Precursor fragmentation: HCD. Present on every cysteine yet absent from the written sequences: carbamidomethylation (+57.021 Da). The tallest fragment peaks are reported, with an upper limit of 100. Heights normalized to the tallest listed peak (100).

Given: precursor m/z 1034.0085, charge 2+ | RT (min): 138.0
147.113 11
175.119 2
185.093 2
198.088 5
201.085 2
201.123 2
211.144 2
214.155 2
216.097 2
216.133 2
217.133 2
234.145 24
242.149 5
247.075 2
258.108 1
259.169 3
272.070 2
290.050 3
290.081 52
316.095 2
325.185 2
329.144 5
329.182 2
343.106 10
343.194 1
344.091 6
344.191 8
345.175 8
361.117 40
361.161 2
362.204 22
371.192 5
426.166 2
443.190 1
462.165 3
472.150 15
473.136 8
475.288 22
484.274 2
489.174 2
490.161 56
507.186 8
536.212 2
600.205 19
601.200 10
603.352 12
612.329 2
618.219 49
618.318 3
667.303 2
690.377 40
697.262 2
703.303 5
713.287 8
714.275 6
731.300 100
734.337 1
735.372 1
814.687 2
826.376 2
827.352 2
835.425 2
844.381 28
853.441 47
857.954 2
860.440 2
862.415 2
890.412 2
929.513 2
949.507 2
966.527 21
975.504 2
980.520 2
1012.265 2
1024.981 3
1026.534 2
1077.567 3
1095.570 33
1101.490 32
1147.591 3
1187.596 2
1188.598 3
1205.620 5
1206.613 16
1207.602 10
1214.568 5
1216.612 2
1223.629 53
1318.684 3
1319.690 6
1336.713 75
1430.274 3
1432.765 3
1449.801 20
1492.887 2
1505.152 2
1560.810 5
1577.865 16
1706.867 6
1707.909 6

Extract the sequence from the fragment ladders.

With a charge of 2+, the precursor at m/z 1034.0085 amounts to 2066.002 Da as a neutral molecule.

With water plus a proton (19.018) as the starting point, the y ladder from the C-terminus reads:
y1 147.113: +128.095 = K
y2 234.145: +87.032 = S
y3 362.204: +128.059 = Q
y4 475.288: +113.084 = L/I
y5 603.352: +128.064 = Q
y6 690.377: +87.025 = S
y7 853.441: +163.064 = Y
y8 966.527: +113.086 = L/I
y9 1095.570: +129.043 = E
y10 1223.629: +128.059 = Q
y11 1336.713: +113.084 = L/I
y12 1449.801: +113.088 = L/I
y13 1577.865: +128.064 = Q
Mass difference, last y ion to MH+: 489.14 = an unassigned stretch

The b series is read from the N-terminus and starts from a proton (1.007):
b2 290.081: +289.074 = a gap consistent with C(+57.02) + E
b3 361.117: +71.036 = A
b4 490.161: +129.044 = E
b5 618.219: +128.058 = Q
b6 731.300: +113.081 = L/I
b7 844.381: +113.081 = L/I
b9 1101.490: +257.109 = a gap consistent with A + W, or E + Q
b10 1214.568: +113.078 = L/I

Sequence with mass gaps: [289.074]AEQLLQELYSQLQSK. Mass does not tell L from I, so L stands for either.

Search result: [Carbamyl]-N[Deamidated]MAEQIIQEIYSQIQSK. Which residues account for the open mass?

289.074: [Carbamyl]-N[Deamidated]M, 289.073 by calculation
Whole peptide: calculated 2065.999 Da, measured 2066.002.

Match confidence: firm
Fragment matches: y1 = 147.113, internal SQ-18 = 198.088, internal AE = 201.085, internal QI-28 = 214.155, internal SQ = 216.097, y2-18 = 216.133, y2 = 234.145, internal QI = 242.149, internal EQ = 258.108, b2-18 = 272.070, b2 = 290.081, internal AEQ = 329.144, internal SQI = 329.182, b3-18 = 343.106, b3-17 = 344.091, y3-18 = 344.191, y3-17 = 345.175, b3 = 361.117, y3 = 362.204, internal EQI = 371.192, a4 = 462.165, b4-18 = 472.150, b4-17 = 473.136, y4 = 475.288, internal EQII = 484.274, b4 = 490.161, b5-18 = 600.205, y5 = 603.352, b5 = 618.219, y6 = 690.377, a6 = 703.303, b6-18 = 713.287, b6-17 = 714.275, b6 = 731.300, b7-18 = 826.376, b7-17 = 827.352, y7-18 = 835.425, b7 = 844.381, y7 = 853.441, y8-17 = 949.507, y8 = 966.527, y9-18 = 1077.567, y9 = 1095.570, b9 = 1101.490, y10-18 = 1205.620, b10 = 1214.568, y10 = 1223.629, y11-17 = 1319.690, y11 = 1336.713, y12-17 = 1432.765, y12 = 1449.801, y13 = 1577.865